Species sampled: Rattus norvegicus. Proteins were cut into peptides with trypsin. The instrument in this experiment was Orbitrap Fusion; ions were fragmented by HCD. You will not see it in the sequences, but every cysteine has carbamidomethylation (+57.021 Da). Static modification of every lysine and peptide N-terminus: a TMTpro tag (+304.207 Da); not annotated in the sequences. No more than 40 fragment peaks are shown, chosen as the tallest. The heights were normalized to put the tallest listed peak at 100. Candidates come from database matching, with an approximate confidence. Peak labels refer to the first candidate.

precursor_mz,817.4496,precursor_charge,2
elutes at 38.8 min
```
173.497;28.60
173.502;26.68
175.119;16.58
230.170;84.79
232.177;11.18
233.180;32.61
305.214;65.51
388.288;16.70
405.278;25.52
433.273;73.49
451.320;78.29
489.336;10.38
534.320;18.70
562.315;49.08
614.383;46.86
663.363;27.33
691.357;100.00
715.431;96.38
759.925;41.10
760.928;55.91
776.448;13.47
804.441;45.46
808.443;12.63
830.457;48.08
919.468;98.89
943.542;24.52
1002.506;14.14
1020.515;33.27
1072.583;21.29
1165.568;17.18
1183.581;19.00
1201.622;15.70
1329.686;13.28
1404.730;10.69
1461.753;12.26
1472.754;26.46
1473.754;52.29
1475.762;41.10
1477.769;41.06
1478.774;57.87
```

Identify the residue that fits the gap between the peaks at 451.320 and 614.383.
The gap amounts to 163.063; the matching residue is tyrosine (Y) at residue mass 163.063.

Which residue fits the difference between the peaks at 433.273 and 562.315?
The gap amounts to 129.042; the matching residue is glutamate (E) at residue mass 129.043.

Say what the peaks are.
451.320 is y_1 +K | 614.383 is y_2 +Y | 715.431 is y_3 +T | 830.457 is y_4 +D | 943.542 is y_5 +I | 1072.583 is y_6 +E | 1201.622 is y_7 +E | 433.273 is b_1 +Q | 562.315 is b_2 +E | 691.357 is b_3 +E | 804.441 is b_4 +I | 919.468 is b_5 +D | 1020.515 is b_6 +T | 1183.581 is b_7 +Y | 1002.506 is b_6-H2O | 1165.568 is b_7-H2O | 405.278 is a_1 | 534.320 is a_2 | 663.363 is a_3 | 776.448 is a_4 | 808.443 is prec-H2O^2 | 305.214 is tag ion

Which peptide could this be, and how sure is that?
QEEIDTYK [99%]

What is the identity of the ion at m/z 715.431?
The peak at m/z 715.431 is the ion y_3, which here means the last 3 residues (TYK), charge 1+.